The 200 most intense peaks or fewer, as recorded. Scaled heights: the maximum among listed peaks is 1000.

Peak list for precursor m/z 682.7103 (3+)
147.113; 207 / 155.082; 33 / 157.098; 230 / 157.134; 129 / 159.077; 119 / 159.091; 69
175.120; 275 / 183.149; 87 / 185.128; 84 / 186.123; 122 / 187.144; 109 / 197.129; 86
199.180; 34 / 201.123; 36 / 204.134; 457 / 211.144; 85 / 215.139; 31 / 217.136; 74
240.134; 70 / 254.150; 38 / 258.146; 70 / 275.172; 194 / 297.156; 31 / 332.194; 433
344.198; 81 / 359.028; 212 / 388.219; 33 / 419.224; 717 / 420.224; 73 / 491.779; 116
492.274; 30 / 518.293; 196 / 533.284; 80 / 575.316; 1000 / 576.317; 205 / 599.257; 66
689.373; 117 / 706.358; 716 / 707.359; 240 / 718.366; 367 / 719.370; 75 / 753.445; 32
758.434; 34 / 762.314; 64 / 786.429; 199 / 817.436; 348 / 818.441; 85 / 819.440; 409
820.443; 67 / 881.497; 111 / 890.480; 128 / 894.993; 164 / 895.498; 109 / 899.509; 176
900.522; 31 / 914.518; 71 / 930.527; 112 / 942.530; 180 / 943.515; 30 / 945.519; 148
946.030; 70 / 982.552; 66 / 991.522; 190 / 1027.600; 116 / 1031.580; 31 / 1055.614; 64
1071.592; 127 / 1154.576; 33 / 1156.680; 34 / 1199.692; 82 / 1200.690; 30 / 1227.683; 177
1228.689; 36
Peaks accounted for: [(147.113, "y1"), (204.134, "y2"), (275.172, "y3"), (332.194, "y4"), (419.224, "y5"), (518.293, "y6"), (575.316, "y7"), (706.358, "y8"), (819.440, "y9"), (890.480, "y10"), (991.522, "y11"), (894.993, "y19^2"), (945.519, "y20^2"), (157.098, "b2"), (258.146, "b3"), (689.373, "b7"), (786.429, "b8"), (1055.614, "b11"), (1227.683, "b13"), (186.123, "y2-H2O"), (240.134, "b3-H2O"), (297.156, "b4-H2O"), (758.434, "a8"), (1027.600, "a11"), (1199.692, "a13"), (155.082, "int. PG"), (157.134, "int. AL-CO"), (159.077, "int. TG"), (185.128, "int. AL"), (187.144, "int. LT-CO"), (197.129, "int. LT-H2O"), (201.123, "int. VT"), (215.139, "int. LT"), (254.150, "int. PGV"), (420.224, "y5 isotope"), (576.317, "y7 isotope"), (707.359, "y8 isotope"), (820.443, "y9 isotope"), (895.498, "y19^2 isotope"), (1200.690, "a13 isotope"), (1228.689, "b13 isotope")]
Candidates:
1) GVTGAFRPGVLTALMGVSGAGK (prob. 0.99)
Mods: none; Theoretical neutral mass: 2045.1092 Da; Error: -0.1 ppm; Bonds covered: 15 of 21; Observed mass: 2045.109 Da; Residues the ladder does not order: G1-V2, G4-R7, G9-L11

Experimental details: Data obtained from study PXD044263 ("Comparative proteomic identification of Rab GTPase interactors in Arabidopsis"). The sample comes from Arabidopsis thaliana. Sample conditions: strain: Col-0; material: roots; treatment: naphthyl acetic acid; dose: 5 µM; time: 3 days after treatment (17 days growth); medium: 0.3x Murashige and Skoog, 1% sucrose, liquid; extract: anti-GFP co-immunoprecipitation of crosslinked microsomes. Protease for the digest: trypsin. Mass spectrometer: Q Exactive.